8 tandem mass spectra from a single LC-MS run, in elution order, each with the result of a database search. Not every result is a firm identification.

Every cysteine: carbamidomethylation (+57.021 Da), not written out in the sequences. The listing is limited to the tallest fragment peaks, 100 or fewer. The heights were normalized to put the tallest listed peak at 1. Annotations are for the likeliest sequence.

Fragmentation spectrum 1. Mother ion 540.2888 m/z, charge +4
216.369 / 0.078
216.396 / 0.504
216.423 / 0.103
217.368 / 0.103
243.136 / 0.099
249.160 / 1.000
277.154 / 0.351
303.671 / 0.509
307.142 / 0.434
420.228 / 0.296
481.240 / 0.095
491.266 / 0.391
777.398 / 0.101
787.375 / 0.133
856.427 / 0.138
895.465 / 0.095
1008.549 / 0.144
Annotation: {"307.142": "y2", "420.228": "y3", "491.266": "y4", "777.398": "y7", "277.154": "b2", "856.427": "y8-H2O", "249.160": "a2", "243.136": "internal LE"}
Peptide: YILEAHKTAGSLPTNAALCK - good, 90%
Mods: only the fixed ones
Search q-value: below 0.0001
Protein's organism: Streptococcus mutans

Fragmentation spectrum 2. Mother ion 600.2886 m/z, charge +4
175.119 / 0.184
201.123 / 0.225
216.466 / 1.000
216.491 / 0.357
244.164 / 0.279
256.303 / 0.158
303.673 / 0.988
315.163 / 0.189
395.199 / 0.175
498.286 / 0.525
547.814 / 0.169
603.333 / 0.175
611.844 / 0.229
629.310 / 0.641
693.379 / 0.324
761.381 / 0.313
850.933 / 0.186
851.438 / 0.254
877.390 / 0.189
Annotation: {"175.119": "y1", "395.199": "y3", "629.310": "y5", "315.163": "y5 2+", "201.123": "a2"}
Peptide: DLVGHGVGPTMHEEPNVPHYGR - tentative, 60%

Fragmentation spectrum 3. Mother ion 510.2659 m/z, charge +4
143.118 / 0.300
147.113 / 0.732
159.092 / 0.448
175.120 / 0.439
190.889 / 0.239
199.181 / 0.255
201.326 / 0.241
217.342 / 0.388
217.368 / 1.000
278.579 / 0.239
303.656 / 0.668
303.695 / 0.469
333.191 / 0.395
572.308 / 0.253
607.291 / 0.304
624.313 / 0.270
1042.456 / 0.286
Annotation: {"147.113": "y1", "333.191": "y2", "624.313": "y4", "1042.456": "y8", "607.291": "y4-NH3", "159.092": "Imm-W"}
Peptide: IAKDNLNKVGMTEQYWK - good, 90%
Mods: none
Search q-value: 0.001
Protein's organism: Streptococcus mutans

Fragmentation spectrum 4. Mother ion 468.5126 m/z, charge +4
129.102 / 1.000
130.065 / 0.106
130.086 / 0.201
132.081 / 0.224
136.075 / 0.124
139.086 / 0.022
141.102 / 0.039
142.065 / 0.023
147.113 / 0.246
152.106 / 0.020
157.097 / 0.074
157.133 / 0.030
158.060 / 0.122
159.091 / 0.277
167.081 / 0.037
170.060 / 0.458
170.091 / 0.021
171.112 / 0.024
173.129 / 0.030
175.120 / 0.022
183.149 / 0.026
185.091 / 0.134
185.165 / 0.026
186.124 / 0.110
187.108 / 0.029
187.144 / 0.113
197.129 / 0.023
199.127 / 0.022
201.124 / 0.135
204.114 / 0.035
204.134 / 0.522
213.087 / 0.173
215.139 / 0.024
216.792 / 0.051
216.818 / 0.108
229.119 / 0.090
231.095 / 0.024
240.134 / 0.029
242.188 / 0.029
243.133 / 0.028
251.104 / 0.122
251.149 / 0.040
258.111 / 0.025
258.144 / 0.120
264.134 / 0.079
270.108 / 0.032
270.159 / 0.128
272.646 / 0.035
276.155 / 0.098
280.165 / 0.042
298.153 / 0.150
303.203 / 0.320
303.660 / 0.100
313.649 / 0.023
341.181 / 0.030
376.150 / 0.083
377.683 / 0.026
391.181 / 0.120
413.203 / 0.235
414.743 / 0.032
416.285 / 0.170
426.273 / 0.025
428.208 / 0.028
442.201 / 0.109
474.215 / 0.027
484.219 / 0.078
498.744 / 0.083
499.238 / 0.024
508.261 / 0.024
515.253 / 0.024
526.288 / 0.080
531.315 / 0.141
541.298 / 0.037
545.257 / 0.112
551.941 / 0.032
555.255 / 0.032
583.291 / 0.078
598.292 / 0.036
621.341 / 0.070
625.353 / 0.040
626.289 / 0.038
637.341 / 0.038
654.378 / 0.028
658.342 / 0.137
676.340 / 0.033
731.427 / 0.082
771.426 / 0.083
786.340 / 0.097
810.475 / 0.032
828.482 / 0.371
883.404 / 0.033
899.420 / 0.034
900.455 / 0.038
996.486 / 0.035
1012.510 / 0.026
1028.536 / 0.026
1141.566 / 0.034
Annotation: {"147.113": "y1", "204.134": "y2", "303.203": "y3", "152.106": "y3 2+", "416.285": "y4", "531.315": "y5", "731.427": "y7", "828.482": "y8", "414.743": "y8 2+", "129.102": "y1-H2O", "130.086": "y1-NH3", "186.124": "y2-H2O", "187.108": "y2-NH3", "810.475": "y8-H2O", "298.153": "b2-NH3", "484.219": "b4-NH3", "555.255": "b5-NH3", "258.111": "internal EGA", "413.203": "internal PSLD", "426.273": "internal LKPS", "526.288": "internal PSLDL", "625.353": "internal PSLDLV", "159.091": "Imm-W"}
Peptide: WKEGAETLKPSLDLVGK - good, 90%
Mods: none
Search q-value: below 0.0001
Protein's organism: Streptococcus mutans

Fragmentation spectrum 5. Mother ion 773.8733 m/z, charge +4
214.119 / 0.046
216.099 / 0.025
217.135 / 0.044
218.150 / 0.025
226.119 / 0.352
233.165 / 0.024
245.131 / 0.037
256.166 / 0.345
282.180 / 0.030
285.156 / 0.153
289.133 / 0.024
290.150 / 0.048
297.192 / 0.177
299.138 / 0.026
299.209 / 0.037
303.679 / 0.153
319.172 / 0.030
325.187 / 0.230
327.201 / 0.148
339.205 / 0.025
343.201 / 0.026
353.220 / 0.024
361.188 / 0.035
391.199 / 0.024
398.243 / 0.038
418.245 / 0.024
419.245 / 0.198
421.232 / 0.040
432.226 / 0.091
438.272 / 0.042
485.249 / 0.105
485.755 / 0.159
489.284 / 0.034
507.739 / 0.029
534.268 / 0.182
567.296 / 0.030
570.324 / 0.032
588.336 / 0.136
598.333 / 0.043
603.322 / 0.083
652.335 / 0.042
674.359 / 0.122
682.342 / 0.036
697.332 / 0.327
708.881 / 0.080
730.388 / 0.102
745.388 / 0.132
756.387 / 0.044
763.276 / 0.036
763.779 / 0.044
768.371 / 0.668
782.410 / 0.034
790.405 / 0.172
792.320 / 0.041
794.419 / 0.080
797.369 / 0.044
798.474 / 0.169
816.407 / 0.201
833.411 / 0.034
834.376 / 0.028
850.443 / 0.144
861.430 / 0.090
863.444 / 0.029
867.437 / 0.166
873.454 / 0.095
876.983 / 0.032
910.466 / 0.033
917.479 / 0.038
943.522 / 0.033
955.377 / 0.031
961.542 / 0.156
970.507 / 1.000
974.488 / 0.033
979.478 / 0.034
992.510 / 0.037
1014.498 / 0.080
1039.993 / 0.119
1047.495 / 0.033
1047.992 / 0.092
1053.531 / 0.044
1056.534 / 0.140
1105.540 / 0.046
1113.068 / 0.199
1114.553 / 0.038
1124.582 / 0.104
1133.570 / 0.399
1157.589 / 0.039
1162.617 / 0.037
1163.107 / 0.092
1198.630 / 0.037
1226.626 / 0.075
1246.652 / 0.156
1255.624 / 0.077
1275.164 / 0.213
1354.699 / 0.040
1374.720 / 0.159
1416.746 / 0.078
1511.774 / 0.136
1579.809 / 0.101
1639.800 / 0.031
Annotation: {"419.245": "y3", "534.268": "y4", "697.332": "y5", "768.371": "y6", "867.437": "y7", "1014.498": "y8", "588.336": "b6", "343.201": "b7 2+", "798.474": "b8", "961.542": "b9", "1124.582": "b10", "1039.993": "b18 2+", "289.133": "y2-NH3", "570.324": "b6-H2O", "943.522": "b9-H2O", "282.180": "internal API", "391.199": "internal FKD"}
Peptide: KLTSSAPIYYYGFKDNDDFVAYDIMR - good, 90%
Mods: none
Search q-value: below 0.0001
Protein's organism: Streptococcus mutans
Probably mixed in: AAIAAFPGAVLEDDIKHQIYPQAANAVGSR, 4+, precursor 774.16. Ions: b3 256.166, y3 319.172, b4 327.201, b5 398.243, y6 603.322, y7 674.359, y9 873.454, y10 970.507, y11 1133.570, y12 1246.652, y13 1374.720, y14 1511.774

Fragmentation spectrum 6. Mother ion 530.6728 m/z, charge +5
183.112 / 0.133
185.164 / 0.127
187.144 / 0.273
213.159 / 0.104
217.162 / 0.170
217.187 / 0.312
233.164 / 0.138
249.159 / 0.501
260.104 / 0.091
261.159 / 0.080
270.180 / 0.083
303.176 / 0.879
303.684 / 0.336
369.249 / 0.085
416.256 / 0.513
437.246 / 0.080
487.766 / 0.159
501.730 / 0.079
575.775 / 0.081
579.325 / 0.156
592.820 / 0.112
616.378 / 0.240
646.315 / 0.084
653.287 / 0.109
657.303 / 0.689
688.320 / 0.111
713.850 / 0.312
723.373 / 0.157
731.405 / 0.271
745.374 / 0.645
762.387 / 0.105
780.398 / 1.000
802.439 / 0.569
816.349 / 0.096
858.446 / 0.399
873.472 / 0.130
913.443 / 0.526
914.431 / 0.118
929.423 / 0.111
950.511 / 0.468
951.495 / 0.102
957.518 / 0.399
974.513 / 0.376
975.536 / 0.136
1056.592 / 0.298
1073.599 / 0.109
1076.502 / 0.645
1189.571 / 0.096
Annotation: {"616.378": "y5", "731.405": "y6", "802.439": "y7", "873.472": "y8", "437.246": "y8 2+", "974.513": "y9", "487.766": "y9 2+", "1073.599": "y10", "261.159": "b2", "913.443": "b8", "1076.502": "b9", "1189.571": "b10", "957.518": "y9-NH3", "592.820": "y11-NH3 2+", "780.398": "b7-H2O", "233.164": "a2"}
Peptide: FLASHELDYIQMQVTAADEALRK - good, 90%
Mods: none
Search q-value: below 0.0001
Protein's organism: Streptococcus mutans
Probably mixed in: IKSDSDVLVVIGIGGSYLGAR, 4+, precursor 530.55. Ions: y3 303.176, y5 579.325, y7 723.373, b7 745.374, b10 1056.592

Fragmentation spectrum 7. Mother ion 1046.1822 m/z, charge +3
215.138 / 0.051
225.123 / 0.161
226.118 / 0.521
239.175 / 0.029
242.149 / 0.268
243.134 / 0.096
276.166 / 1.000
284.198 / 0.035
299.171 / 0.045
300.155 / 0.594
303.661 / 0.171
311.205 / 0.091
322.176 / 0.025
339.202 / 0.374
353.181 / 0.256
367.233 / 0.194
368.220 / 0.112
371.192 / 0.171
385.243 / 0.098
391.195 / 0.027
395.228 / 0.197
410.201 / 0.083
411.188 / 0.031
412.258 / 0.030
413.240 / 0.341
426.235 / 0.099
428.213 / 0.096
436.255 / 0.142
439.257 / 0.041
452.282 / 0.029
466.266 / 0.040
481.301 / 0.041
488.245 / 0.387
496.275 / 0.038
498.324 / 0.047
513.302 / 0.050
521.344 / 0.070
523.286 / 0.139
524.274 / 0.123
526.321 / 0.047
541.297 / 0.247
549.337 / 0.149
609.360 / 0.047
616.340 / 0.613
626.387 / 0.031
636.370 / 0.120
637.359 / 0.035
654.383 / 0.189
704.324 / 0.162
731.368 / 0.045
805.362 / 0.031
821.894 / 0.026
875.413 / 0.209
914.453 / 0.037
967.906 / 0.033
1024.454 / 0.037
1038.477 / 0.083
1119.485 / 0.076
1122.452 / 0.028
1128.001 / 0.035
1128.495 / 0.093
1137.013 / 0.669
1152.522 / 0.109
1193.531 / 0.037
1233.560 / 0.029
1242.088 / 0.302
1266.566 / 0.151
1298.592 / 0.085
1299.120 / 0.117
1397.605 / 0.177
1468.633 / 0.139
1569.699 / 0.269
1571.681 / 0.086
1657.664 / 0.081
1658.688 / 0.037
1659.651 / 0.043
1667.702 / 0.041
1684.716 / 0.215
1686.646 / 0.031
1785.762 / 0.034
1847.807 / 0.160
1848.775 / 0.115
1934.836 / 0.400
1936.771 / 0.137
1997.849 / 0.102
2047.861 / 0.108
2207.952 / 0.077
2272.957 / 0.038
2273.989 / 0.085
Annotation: {"276.166": "y2", "391.195": "y3", "488.245": "y4", "616.340": "y5", "731.368": "y6", "875.413": "y8", "1038.477": "y9", "1152.522": "y10", "1266.566": "y11", "1397.605": "y12", "1468.633": "y13", "1569.699": "y14", "1684.716": "y15", "1847.807": "y16", "1934.836": "y17", "967.906": "y17 2+", "1024.454": "y18 2+", "1137.013": "y20 2+", "1193.531": "y21 2+", "1242.088": "y22 2+", "300.155": "b3", "413.240": "b4", "541.297": "b5", "654.383": "b6", "1667.702": "y15-NH3", "1128.001": "y20-H2O 2+", "1128.495": "y20-NH3 2+", "1233.560": "y22-NH3 2+", "395.228": "b4-H2O", "523.286": "b5-H2O", "524.274": "b5-NH3", "636.370": "b6-H2O", "637.359": "b6-NH3", "385.243": "a4", "513.302": "a5", "626.387": "a6", "215.138": "internal IE-CO", "225.123": "internal IE-H2O", "226.118": "internal PQ", "242.149": "internal LQ", "243.134": "internal IE", "339.202": "internal QLP", "353.181": "internal ELQ-H2O", "371.192": "internal ELQ", "426.235": "internal PQIS", "428.213": "internal SDKP", "436.255": "internal PLPQ", "452.282": "internal LQLP", "549.337": "internal PLPQI", "704.324": "internal PQISYD"}
Peptide: GIELQLPLPQISYDTAMNNYGSDKPDTR - firm, 99%
Mods: none
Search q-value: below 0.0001
Protein's organism: Streptococcus mutans

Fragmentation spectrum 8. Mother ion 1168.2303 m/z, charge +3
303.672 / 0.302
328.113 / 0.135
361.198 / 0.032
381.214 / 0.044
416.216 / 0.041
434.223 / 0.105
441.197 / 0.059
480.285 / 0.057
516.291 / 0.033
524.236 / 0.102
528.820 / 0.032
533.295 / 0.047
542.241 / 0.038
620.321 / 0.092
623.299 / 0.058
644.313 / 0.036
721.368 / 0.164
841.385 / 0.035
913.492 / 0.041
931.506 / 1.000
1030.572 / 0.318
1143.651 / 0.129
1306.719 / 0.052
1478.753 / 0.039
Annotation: {"434.223": "y4", "533.295": "y5", "620.321": "y6", "721.368": "y7", "931.506": "y9", "1030.572": "y10", "1143.651": "y11", "1306.719": "y12", "1478.753": "y14", "841.385": "b8", "416.216": "y4-H2O", "913.492": "y9-H2O", "328.113": "internal PDD", "441.197": "internal LPDD", "542.241": "internal PDDLT"}
Peptide: DALPDDLTVYNVAGTNSYDGDYIVPITSVETGK - good, 90%
Mods: none
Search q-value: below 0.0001
Protein's organism: Streptococcus mutans

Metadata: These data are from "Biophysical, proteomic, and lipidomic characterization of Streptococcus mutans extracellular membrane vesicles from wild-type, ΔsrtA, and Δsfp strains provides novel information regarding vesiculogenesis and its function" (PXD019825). The biological source of the sample is Streptococcus mutans serotype C. Sample conditions: material: cytoplasmic membrane; medium: Terleckyj defined medium; genotype: wild type. Digestion of the proteins employed trypsin. Instrument: Q Exactive HF.